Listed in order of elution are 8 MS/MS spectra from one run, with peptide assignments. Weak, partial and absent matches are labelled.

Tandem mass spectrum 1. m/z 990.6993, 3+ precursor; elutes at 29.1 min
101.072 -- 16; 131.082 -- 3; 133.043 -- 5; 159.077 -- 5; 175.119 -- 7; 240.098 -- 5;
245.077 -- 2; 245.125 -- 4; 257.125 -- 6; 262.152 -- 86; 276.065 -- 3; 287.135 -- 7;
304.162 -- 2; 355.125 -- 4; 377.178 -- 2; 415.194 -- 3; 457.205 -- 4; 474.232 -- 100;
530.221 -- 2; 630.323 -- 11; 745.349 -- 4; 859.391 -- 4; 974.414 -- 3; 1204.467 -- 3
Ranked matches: {"SAQQDSDSDGQGDAC(cam)DEDDDNDGVPDSR": "90%"}
Mods: carbamidomethylation on C15
Explained intensity: 96%
Residues the ladder does not order: S1-A2, S6-E17, G23-V24
Fragment ions:
  175.119 y(1)
  262.152 y(2)
  377.178 y(3)
  474.232 y(4)
  630.323 y(6)
  745.349 y(7)
  859.391 y(8)
  974.414 y(9)
  1204.467 y(11)
  159.077 b(2)
  287.135 b(3)
  415.194 b(4)
  530.221 b(5)
  245.125 y(2)-NH3
  457.205 y(4)-NH3
  131.082 a(2)
  245.077 DE internal
  257.125 QQ internal
  276.065 C(cam)D internal
  101.072 imm(Q)
  133.043 imm(C(cam))

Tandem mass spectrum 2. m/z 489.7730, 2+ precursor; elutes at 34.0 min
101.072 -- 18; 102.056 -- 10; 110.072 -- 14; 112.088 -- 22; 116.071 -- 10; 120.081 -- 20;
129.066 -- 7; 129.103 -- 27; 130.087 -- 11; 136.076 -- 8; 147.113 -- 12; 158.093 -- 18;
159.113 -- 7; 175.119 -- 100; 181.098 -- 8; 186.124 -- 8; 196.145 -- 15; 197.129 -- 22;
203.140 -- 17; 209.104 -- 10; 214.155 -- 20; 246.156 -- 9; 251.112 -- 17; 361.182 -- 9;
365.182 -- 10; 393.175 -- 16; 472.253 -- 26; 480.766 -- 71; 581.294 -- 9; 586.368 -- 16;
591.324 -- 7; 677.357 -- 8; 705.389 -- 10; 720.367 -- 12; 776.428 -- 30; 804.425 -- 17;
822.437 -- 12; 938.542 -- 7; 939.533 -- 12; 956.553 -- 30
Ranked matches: {"QLEQVIAR + a sodium ion in place of a proton (+21.982 Da) (site open)": "25%"}
Fragment ions:
  175.119 y(1)
  246.156 y(2)
  586.368 y(5)
  393.175 b(3)
  804.425 b(7)
  158.093 y(1)-NH3
  720.367 y(6)-NH3
  101.072 a(1)
  214.155 a(2)
  365.182 a(3)
  776.428 a(7)
  480.766 precursor-H2O(2+)
  112.088 imm(R-NH3)

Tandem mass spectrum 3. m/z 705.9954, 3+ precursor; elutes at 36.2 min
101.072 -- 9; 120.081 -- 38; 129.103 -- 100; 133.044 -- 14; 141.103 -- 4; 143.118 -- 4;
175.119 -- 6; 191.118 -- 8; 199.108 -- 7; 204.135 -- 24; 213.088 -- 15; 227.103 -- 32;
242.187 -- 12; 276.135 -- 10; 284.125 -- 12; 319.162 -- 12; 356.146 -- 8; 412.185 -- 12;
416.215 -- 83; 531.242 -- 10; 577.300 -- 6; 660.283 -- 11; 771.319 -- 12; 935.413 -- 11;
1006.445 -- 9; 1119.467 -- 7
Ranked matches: {"LKPEPDAQC(cam)AAFQEDPD(cam)K": "35%"}
Fragment ions:
  319.162 y(2)
  416.215 y(3)
  531.242 y(4)
  660.283 y(5)
  935.413 y(7)
  1006.445 y(8)
  242.187 b(2)
  129.103 y(1)-H2O
  771.319 y(6)-NH3
  199.108 PE-CO internal
  213.088 PD internal
  227.103 PE internal
  276.135 FQ internal
  284.125 PDA internal
  412.185 PDAQ internal
  101.072 imm(Q)
  120.081 imm(F)
  133.044 imm(C(cam))

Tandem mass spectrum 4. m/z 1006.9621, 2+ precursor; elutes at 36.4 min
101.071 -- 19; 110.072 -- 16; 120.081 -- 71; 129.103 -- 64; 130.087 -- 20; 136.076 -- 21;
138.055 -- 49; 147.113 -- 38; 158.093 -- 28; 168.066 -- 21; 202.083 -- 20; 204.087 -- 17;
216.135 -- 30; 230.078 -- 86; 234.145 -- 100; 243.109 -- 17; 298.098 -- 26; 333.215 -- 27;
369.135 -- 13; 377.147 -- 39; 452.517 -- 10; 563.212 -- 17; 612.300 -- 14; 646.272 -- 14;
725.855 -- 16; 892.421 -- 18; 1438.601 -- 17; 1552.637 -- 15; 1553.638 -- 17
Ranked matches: {"(cam)-GDFADAGNRDNTFNQVSK": "70%"}
Fragment ions:
  147.113 y(1)
  234.145 y(2)
  333.215 y(3)
  725.855 y(13)(2+)
  892.421 y(16)(2+)
  230.078 b(2)
  377.147 b(3)
  563.212 b(5)
  646.272 b(12)(2+)
  1438.601 b(13)
  1552.637 b(14)
  129.103 y(1)-H2O
  130.087 y(1)-NH3
  216.135 y(2)-H2O
  202.083 a(2)
  243.109 NQ internal
  101.071 imm(Q)
  120.081 imm(F)
  1553.638 b(14) isotope

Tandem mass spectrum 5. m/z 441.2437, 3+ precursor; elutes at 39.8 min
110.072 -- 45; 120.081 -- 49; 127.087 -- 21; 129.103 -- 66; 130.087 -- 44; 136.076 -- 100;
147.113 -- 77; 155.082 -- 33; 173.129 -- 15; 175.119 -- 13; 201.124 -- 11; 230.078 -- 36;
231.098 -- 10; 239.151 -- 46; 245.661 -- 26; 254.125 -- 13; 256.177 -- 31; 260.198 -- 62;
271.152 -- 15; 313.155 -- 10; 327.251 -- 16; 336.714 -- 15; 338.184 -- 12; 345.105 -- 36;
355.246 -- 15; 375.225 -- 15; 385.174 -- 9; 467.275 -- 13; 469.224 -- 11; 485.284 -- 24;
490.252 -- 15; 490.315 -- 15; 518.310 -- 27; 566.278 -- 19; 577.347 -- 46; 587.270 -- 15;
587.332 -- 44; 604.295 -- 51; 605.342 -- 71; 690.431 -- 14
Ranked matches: {"VRVYSLNDDLK": "99%"}
Mods: none
Explained intensity: 71%
Residues the ladder does not order: V1-R2
Fragment ions:
  147.113 y(1)
  260.198 y(2)
  375.225 y(3)
  490.252 y(4)
  604.295 y(5)
  256.177 b(2)
  355.246 b(3)
  518.310 b(4)
  605.342 b(5)
  129.103 y(1)-H2O
  130.087 y(1)-NH3
  587.270 y(5)-NH3
  239.151 b(2)-NH3
  587.332 b(5)-H2O
  327.251 a(3)
  490.315 a(4)
  577.347 a(5)
  173.129 SL-CO internal
  201.124 SL internal
  230.078 ND internal
  345.105 NDD internal
  136.076 imm(Y)

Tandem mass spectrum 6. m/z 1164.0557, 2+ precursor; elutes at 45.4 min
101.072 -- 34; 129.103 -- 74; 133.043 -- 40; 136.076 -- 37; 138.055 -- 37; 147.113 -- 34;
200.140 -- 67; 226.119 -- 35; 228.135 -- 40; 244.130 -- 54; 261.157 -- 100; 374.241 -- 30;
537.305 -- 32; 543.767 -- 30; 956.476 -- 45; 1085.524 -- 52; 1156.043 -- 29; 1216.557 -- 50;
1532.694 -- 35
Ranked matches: {"(cam)-AVSDRELQEMSTQGSNYINK": "35%"}
Fragment ions:
  147.113 y(1)
  261.157 y(2)
  374.241 y(3)
  537.305 y(4)
  228.135 b(2)
  956.476 b(8)
  1085.524 b(9)
  1216.557 b(10)
  1532.694 b(13)
  129.103 y(1)-H2O
  244.130 y(2)-NH3
  101.072 a(1)
  200.140 a(2)
  136.076 imm(Y)

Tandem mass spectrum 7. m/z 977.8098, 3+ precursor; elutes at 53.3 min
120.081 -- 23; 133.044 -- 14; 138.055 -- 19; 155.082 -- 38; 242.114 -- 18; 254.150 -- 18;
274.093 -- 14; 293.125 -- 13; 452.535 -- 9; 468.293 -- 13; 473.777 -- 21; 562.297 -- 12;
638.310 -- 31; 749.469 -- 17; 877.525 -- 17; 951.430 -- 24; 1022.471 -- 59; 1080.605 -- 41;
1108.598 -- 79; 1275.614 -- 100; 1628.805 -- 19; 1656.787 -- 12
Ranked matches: {"(+26)-VSVRPLAQC(cam)APGSC(cam)FPGVAC(cam)TQTASGAR": "35%"}
Fragment ions:
  562.297 y(6)
  951.430 y(9)
  1022.471 y(10)
  1275.614 y(13)
  638.310 y(13)(2+)
  468.293 b(4)
  749.469 b(7)
  877.525 b(8)
  1108.598 b(10)
  1656.787 b(15)
  1080.605 a(10)
  1628.805 a(15)
  155.082 PG internal
  242.114 PGS internal
  254.150 PGV internal
  120.081 imm(F)
  133.044 imm(C(cam))

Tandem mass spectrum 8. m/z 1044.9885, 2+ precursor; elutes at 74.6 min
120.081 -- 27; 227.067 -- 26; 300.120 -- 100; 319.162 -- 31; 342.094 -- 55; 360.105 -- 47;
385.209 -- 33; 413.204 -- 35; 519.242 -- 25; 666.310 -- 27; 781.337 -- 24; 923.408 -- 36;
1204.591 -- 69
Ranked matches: {"EDDLPSDLPALAADFAED(cam)K": "35%"}
Fragment ions:
  319.162 y(2)
  519.242 y(4)
  666.310 y(5)
  781.337 y(6)
  923.408 y(8)
  1204.591 y(11)
  360.105 b(3)
  227.067 b(2)-H2O
  342.094 b(3)-H2O
  300.120 PSD internal
  413.204 DLPS internal
  120.081 imm(F)

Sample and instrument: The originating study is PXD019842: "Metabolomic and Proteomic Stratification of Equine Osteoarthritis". The biological material was derived from Equus caballus. Conditions of this sample: material: synovial fluid; extract: ProteoMiner depleted. enzyme=trypsin. The instrument in this experiment was Q Exactive.